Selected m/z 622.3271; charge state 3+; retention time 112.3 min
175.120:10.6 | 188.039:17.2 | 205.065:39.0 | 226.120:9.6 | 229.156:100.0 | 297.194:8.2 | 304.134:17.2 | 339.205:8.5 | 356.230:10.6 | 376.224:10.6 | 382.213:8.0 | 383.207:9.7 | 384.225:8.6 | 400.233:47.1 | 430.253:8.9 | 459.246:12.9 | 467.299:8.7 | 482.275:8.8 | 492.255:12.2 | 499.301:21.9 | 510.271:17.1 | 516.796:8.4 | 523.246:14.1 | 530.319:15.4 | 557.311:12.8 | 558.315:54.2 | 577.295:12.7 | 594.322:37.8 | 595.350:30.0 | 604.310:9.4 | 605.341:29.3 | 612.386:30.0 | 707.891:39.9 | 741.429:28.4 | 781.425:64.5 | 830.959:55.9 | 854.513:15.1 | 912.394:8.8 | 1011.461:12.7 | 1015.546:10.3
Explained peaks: 175.120: y1 +R, 400.233: y3 +PQ, 499.301: y4 +V, 612.386: y5 +L, 741.429: y6 +E, 854.513: y7 +L, 707.891: y13++, 781.425: y14++ +F, 830.959: y15++ +V, 205.065: b2 +GM(ox), 304.134: b3 +V, 912.394: b9, 1011.461: b10 +V, 383.207: y3-NH3, 482.275: y4-NH3, 557.311: b6-CH4SO, 226.120: internal PQ
Likeliest peptide: GM(ox)VFGIPDGVLELVPQR + a sodium ion in place of a proton (+21.982 Da) (site open), strong
Protein match: Basement membrane-specific heparan sulfate proteoglycan core protein (HSPG2, P98160); Organism: Homo sapiens; Precursor neutral mass: 1863.959 Da

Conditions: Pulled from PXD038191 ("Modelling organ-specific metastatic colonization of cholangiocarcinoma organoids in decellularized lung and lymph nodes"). The origin of the sample is Homo sapiens. Sample details: material: decellularized lung tissue. Protease used: trypsin. How were the spectra acquired? On Orbitrap Fusion Lumos, using HCD.